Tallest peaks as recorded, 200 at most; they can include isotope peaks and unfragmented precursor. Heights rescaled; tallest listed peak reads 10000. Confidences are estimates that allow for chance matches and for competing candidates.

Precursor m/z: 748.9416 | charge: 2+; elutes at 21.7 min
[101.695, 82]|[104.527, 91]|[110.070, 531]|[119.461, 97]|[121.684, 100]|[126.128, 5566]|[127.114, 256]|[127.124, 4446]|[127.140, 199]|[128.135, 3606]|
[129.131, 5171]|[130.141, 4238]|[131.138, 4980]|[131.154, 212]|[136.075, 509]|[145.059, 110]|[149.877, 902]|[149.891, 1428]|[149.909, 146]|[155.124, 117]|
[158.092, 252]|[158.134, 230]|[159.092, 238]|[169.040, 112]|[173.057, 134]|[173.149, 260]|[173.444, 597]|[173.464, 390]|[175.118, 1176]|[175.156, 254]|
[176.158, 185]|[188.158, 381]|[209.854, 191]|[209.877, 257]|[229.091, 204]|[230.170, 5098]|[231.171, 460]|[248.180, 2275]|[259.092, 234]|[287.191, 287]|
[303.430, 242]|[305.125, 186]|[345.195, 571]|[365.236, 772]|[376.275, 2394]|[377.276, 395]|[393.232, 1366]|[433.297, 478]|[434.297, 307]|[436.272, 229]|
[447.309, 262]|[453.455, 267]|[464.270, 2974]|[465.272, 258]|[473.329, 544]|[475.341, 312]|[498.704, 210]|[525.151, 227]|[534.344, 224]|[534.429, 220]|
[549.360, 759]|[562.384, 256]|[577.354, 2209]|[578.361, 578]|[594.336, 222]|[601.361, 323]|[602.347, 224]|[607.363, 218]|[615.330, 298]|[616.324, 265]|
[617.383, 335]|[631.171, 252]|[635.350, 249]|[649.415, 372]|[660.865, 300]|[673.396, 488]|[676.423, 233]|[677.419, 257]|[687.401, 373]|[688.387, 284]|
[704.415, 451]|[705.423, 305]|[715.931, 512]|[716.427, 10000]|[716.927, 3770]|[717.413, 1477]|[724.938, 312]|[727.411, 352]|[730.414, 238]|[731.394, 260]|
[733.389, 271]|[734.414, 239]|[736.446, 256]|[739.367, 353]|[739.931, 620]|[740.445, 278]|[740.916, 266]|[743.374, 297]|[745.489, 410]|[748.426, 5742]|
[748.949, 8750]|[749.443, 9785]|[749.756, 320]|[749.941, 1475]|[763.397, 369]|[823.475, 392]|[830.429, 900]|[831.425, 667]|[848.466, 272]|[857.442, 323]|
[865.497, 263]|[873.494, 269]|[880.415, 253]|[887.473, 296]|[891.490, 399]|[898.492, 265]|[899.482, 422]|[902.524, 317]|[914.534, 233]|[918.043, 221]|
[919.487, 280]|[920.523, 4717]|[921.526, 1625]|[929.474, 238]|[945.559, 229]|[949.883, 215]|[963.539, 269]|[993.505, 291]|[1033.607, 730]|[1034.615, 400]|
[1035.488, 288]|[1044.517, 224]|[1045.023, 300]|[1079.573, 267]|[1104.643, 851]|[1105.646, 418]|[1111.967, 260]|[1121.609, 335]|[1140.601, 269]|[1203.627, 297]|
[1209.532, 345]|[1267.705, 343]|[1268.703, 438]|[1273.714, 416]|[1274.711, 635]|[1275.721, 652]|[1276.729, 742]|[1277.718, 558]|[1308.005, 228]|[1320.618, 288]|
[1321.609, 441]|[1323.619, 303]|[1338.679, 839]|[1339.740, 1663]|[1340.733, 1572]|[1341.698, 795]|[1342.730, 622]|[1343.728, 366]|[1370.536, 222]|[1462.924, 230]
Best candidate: (tmt)-YALPSSSSVK(tmt), near certain, 99%
PTMs: a TMT 6/10/11-plex tag on the N-terminus and a TMT 6/10/11-plex tag on K10
Formula: C62[13C]8H115N13[15N]2O20
Calculated mass: 1495.8652 Da
Precursor error: +2.3 ppm
Share of listed intensity explained: 40%
Backbone bonds with an ion: 9 of 9
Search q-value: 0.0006
Observed mass: 1495.869 Da
Order not fixed by the main ion series: none
Fragment ions: 376.275 y1, 475.341 y2, 562.384 y3, 649.415 y4, 736.446 y5, 823.475 y6, 920.523 y7, 1033.607 y8, 1104.643 y9, 393.232 b1, 464.270 b2, 577.354 b3, 848.466 b6, 1121.609 b9, 902.524 y7-H2O, 365.236 a1, 436.272 a2, 549.360 a3, 739.931 precursor-H2O++, 136.075 imm Y, 230.170 intact tag, 126.128 reporter ion, 127.124 reporter ion, 127.140 reporter ion, 128.135 reporter ion, 129.131 reporter ion, 130.141 reporter ion, 131.138 reporter ion, 231.171 intact tag M+1, 377.276 y1 M+1, 465.272 b2 M+1, 578.361 b3 M+1, 921.526 y7 M+1, 1034.615 y8 M+1, 1105.646 y9 M+1

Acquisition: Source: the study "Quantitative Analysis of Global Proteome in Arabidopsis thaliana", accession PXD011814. The specimen is from Arabidopsis thaliana. The sample: material: seedling. Cleavage enzyme: trypsin. Fragmentation: HCD; instrument: Q Exactive.